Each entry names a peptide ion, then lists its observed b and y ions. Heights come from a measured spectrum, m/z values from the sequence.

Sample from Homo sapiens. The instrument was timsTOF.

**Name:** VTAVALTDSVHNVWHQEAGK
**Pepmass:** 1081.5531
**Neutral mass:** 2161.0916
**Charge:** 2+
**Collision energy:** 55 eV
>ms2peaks
442.266 | 100 b5
669.331 | 88 y6
855.411 | 86 y7
1068.522 | 67 y9
1094.584 | 73 b11
1307.695 | 67 b13
1607.756 | 59 y14

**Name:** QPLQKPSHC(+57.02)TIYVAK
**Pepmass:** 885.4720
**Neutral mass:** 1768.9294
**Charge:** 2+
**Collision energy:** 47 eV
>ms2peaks
339.203 | 55 b3
480.282 | 100 y4
593.366 | 22 y5
692.409 | 56 b6
991.503 | 29 y8
1175.588 | 36 y10
1177.578 | 13 b10
1303.683 | 33 y11
1544.825 | 43 y13

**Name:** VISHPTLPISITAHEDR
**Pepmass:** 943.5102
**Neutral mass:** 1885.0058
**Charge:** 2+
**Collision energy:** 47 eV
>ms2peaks
437.251 | 72 b4
534.303 | 47 b5
728.332 | 100 y6
748.435 | 56 b7
928.448 | 55 y8
1041.532 | 36 y9
1138.585 | 52 y10
1251.669 | 67 y11
1449.770 | 41 y13

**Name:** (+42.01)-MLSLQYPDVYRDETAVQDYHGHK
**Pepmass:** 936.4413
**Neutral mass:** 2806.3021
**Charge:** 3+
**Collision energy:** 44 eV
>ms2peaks
284.172 | 47 y2
287.142 | 29 b2
341.193 | 58 y3
374.174 | 62 b3
478.252 | 47 y4
487.258 | 43 b4
615.317 | 39 b5
641.315 | 29 y5
778.366 | 6 y13^2
778.380 | 43 b6
859.898 | 65 y14^2
877.409 | 57 b14^2
884.401 | 22 y7
990.460 | 100 b8
1015.472 | 55 y17^2
1097.003 | 61 y18^2
1161.033 | 38 y19^2
1217.575 | 23 y20^2
1261.091 | 59 y21^2
1262.576 | 35 b21^2
1408.693 | 36 b11

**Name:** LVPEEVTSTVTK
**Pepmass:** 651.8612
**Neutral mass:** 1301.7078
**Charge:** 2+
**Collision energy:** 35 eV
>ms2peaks
248.160 | 66 y2
448.277 | 12 y4
535.309 | 60 y5
568.298 | 49 b5
636.356 | 65 y6
667.366 | 49 b6
735.425 | 90 y7
864.467 | 100 y8
993.510 | 53 y9
1090.563 | 56 y10
1189.631 | 66 y11

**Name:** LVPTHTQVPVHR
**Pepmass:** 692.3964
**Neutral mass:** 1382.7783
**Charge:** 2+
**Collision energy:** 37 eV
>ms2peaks
508.299 | 100 y4
607.367 | 30 y5
735.426 | 41 y6
836.474 | 27 y7
876.494 | 25 b8
973.533 | 59 y8
973.547 | 22 b9
1074.580 | 18 y9
1171.633 | 28 y10

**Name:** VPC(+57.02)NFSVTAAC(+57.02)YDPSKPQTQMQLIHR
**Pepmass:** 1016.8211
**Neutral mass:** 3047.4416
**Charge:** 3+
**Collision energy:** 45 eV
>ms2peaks
357.159 | 44 b3
471.202 | 65 b4
618.270 | 32 b5
782.425 | 69 y13^2
804.371 | 100 b7
925.504 | 28 y7
1037.004 | 64 y17^2
1047.493 | 35 b10
1123.046 | 63 y19^2
1289.631 | 55 y22^2
1485.614 | 52 b13

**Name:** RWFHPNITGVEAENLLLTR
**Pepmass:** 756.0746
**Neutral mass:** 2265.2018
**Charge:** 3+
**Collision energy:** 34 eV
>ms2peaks
276.167 | 43 y2
389.251 | 73 y3
419.709 | 39 b6^2
476.251 | 53 b7^2
555.286 | 59 b9^2
604.820 | 69 b10^2
615.419 | 72 y5
627.315 | 99 b4
658.364 | 49 y12^2
669.341 | 67 b11^2
704.860 | 47 b12^2
729.462 | 41 y6
820.454 | 28 y15^2
838.411 | 40 b6
858.504 | 72 y7
882.944 | 36 b15^2
929.541 | 20 y8
939.487 | 100 b16^2
1058.584 | 58 y9
1157.652 | 57 y10
1214.674 | 39 y11
1315.722 | 50 y12

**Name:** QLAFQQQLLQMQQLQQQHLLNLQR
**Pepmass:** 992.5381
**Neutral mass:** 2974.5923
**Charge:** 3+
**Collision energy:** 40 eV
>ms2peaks
242.150 | 54 b2
416.262 | 71 y3
460.255 | 67 b4
530.305 | 79 y4
575.328 | 94 y9^2
588.314 | 100 b5
643.389 | 45 y5
716.373 | 45 b6
759.929 | 53 y12^2
823.958 | 55 y13^2
844.431 | 51 b7
889.478 | 57 y14^2
893.532 | 49 y7
953.507 | 86 y15^2
1066.591 | 41 y17^2
1070.599 | 16 b9
1130.621 | 10 y18^2
1167.113 | 57 b19^2
1329.698 | 47 b11

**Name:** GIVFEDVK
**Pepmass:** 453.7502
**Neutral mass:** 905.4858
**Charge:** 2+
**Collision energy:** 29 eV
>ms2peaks
361.208 | 42 y3
490.251 | 28 y4
546.292 | 31 b5
637.319 | 51 y5
736.388 | 100 y6

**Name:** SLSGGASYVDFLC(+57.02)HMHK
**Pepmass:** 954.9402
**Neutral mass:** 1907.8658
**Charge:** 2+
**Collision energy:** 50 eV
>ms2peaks
288.155 | 45 b3
473.235 | 25 b6
552.271 | 34 y4
560.267 | 40 b7
712.302 | 100 y5
723.331 | 42 b8
822.399 | 67 b9
825.386 | 45 y6
937.426 | 24 b10
972.454 | 34 y7
1087.481 | 40 y8
1186.550 | 26 y9
1349.613 | 7 y10

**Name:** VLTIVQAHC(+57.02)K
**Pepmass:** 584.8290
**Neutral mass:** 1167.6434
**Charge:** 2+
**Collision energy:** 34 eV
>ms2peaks
213.160 | 54 b2
307.143 | 51 y2
314.207 | 38 b3
427.292 | 47 b4
444.202 | 43 y3
515.240 | 100 y4
643.298 | 58 y5
742.366 | 83 y6
855.451 | 68 y7
956.498 | 50 y8
1069.582 | 30 y9

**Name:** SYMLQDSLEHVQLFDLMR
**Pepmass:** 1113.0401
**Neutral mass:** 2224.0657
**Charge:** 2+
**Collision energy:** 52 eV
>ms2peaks
382.143 | 44 b3
419.243 | 82 y3
495.227 | 56 b4
534.270 | 62 y4
681.339 | 33 y5
794.423 | 88 y6
825.345 | 100 b7
922.482 | 47 y7
1021.550 | 29 y8
1158.609 | 12 y9